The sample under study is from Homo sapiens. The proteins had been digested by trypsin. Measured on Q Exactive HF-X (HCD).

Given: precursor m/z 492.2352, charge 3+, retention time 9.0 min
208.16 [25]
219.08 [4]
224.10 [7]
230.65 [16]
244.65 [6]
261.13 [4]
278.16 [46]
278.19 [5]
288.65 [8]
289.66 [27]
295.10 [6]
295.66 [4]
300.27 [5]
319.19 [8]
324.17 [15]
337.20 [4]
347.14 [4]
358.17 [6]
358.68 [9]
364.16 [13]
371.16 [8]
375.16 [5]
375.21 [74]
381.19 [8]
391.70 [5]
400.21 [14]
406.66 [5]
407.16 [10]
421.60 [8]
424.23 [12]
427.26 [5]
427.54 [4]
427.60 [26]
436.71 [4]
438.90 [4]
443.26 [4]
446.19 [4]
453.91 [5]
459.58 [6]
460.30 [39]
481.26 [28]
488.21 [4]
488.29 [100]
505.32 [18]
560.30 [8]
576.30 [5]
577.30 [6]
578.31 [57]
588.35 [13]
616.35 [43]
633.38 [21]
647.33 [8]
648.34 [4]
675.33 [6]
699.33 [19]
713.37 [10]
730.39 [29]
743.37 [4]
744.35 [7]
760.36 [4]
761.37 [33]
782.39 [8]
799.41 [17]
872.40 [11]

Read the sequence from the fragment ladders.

The precursor is at m/z 492.2352, its charge is 3+, and its neutral mass is 1473.684 Da.

y-ion ladder, read starting at the C-terminus, from H2O plus a proton (19.018):
y ion 208.16: +189.14 = an unassigned stretch
y ion 337.20: +129.04 = E
y ion 424.23: +87.03 = S
y ion 481.26: +57.03 = G
y ion 578.31: +97.05 = P
Gap from the last y ion to MH+: 896.38 = an unassigned stretch

With a proton (1.007) as the starting point, the b ladder from the N-terminus reads:
b ion 278.16: +277.15 = an unassigned stretch
b ion 375.21: +97.05 = P
b ion 488.29: +113.08 = L/I
b ion 616.35: +128.06 = Q
b ion 730.39: +114.04 = N

b 730.39 plus y 578.31 differs from the neutral mass plus two protons by 167.00 = S(+79.97)

Partial sequence: [277.15 Da]PLQNS(ph)PGSE[189.14 Da]. I and L are not distinguished.

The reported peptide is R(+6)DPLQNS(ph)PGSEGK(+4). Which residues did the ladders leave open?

277.15 = R(+6)D (calculated 277.148)
189.14 = GK(+4) (calculated 189.142)
Whole peptide: calculated 1473.686 Da, measured 1473.684.

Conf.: 99%
What each peak is: {"208.16": "y2", "337.20": "y3", "424.23": "y4", "481.26": "y5", "578.31": "y6", "289.66": "y6++", "278.16": "b2", "375.21": "b3", "488.29": "b4", "244.65": "b4++", "616.35": "b5", "730.39": "b6", "319.19": "y3-H2O", "560.30": "y6-H2O", "647.33": "y7-H3PO4", "324.17": "y7-H3PO4++", "761.37": "y8-H3PO4", "381.19": "y8-H3PO4++", "261.13": "b2-NH3", "713.37": "b6-NH3", "799.41": "b7-H3PO4", "400.21": "b7-H3PO4++", "460.30": "a4", "588.35": "a5", "459.58": "precursor-H3PO4+++", "371.16": "int(PGSE)"}